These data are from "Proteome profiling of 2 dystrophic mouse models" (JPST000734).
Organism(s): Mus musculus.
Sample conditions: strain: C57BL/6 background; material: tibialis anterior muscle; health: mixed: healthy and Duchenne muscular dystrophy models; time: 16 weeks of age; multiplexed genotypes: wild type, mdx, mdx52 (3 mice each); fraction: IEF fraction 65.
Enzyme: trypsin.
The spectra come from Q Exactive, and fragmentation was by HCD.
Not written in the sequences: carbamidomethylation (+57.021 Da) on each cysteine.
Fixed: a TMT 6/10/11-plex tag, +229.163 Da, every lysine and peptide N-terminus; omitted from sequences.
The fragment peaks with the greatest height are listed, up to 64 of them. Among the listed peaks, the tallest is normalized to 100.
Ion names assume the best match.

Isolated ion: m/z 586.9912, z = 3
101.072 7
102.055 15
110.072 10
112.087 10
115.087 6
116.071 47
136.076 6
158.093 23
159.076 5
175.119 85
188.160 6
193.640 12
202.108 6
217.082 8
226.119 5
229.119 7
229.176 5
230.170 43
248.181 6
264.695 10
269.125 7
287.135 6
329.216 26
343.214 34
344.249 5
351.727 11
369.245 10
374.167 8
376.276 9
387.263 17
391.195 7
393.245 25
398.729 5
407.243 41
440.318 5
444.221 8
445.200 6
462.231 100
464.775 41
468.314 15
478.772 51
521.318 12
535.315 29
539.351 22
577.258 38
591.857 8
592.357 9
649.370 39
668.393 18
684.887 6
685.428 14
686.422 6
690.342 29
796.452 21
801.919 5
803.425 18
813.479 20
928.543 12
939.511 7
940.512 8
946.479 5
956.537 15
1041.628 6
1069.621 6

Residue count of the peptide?
13 residues.

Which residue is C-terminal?
Arginine, symbol R.

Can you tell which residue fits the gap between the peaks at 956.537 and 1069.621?
Here the gap is 113.084, a match for leucine or isoleucine (L/I) with its residue mass of 113.084.

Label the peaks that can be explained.
462.231 y4
175.119 y1
478.772 b6^2
230.170 cleaved tag
407.243 b5^2
649.370 b9^2
577.258 y5
343.214 b4^2
535.315 b7^2
690.342 y6
158.093 y1-17
539.351 b3-17
796.452 b5-17
813.479 b5
668.393 b4-17
803.425 y7
468.314 b2-17
956.537 b6
102.055 imm. E
193.640 b1^2
928.543 a6
112.087 imm. R-17
592.357 b8^2 13C
591.857 b8^2
374.167 y3-17
217.082 internal-SE
444.221 y4-18
391.195 y3
101.072 imm. Q
229.119 internal-LD
939.511 b6-17
445.200 y4-17
287.135 y2-17
1069.621 b7
684.887 b10^2
1041.628 a7
159.076 internal-AS
946.479 y8
398.729 b5-17^2

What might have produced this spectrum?
RVAEQE[Methyl]LLDASER
Confidence: 90%